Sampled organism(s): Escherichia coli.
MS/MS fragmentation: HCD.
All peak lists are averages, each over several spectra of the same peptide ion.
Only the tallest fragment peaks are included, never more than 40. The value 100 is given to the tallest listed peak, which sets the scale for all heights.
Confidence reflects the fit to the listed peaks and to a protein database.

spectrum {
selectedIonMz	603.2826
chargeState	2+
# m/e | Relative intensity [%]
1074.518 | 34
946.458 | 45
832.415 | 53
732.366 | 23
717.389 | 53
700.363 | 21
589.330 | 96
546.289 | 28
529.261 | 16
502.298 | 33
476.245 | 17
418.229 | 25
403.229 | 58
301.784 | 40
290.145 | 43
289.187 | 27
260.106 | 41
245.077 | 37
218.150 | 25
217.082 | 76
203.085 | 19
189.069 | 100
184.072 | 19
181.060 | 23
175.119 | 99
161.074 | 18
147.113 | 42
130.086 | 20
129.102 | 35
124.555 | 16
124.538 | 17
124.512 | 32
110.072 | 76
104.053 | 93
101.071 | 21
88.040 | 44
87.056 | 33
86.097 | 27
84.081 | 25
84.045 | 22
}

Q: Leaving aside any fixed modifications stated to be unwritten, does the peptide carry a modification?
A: Nope.

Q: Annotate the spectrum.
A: 175.12 [y1], 290.15 [y2], 403.23 [y3], 502.30 [y4], 589.33 [y5], 717.39 [y6], 832.42 [y7], 946.46 [y8], 1074.52 [y10], 189.07 [b2], 260.11 [b3], 700.36 [y6-NH3], 161.07 [a2], 84.05 [immonium Q-NH3], 86.10 [immonium L/I], 87.06 [immonium N], 88.04 [immonium D], 101.07 [immonium Q], 104.05 [immonium M]

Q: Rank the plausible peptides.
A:
1. MGANDQSVIDR (confidence 99%)

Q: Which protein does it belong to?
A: Uncharacterized protein YahG (yahG, P77221), residues 193 to 203.

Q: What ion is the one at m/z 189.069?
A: mz=189.069; ion=b2; description=the first 2 residues (MG), charge 1+